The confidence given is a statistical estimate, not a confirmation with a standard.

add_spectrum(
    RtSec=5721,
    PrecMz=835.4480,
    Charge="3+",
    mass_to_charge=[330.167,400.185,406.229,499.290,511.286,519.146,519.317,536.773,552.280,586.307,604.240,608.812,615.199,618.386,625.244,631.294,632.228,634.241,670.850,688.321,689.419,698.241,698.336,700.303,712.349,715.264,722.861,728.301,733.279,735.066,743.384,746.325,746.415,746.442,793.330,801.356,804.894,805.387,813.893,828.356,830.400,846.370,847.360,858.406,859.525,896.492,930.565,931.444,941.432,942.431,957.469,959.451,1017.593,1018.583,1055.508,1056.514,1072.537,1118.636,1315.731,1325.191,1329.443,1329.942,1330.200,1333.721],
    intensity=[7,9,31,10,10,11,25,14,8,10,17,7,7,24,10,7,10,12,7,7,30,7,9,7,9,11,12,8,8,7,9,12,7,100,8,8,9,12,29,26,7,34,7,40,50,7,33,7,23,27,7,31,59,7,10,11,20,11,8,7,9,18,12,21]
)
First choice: TIDDC(cam)QLLIVGGTTSALGAILSASK
Reliability: confident
PTMs: carbamidomethylation on C5 | Calculated mass: 2503.3204 Da | Mass error: +0.7 ppm | Matched intensity: 52% | Bond coverage: 13 of 24 | Observed mass: 2503.322 Da
Fragment matches: 746.44 -> y8, 1017.59 -> y11, 859.53 -> y9, 846.37 -> b7, 930.57 -> y10, 959.45 -> b8, 689.42 -> y7, 942.43 -> b8-NH3, 828.36 -> b7-H2O, 618.39 -> y6, 941.43 -> b8-H2O, 1333.72 -> y15, 1072.54 -> b9, 715.26 -> b6-H2O, 1056.51 -> b9-NH3 13C, 1118.64 -> y12, 1055.51 -> b9-NH3, 733.28 -> b6, 1315.73 -> y15-H2O, 330.17 -> b3

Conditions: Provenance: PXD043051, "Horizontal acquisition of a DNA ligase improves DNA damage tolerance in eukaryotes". The analysed material came from Adineta vaga. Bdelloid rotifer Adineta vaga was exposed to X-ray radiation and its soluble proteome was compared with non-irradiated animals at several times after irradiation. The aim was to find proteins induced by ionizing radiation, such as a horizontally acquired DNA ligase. Sample details: material: whole animal soluble protein extract. Protease used: trypsin. The measurements were made on timsTOF Pro.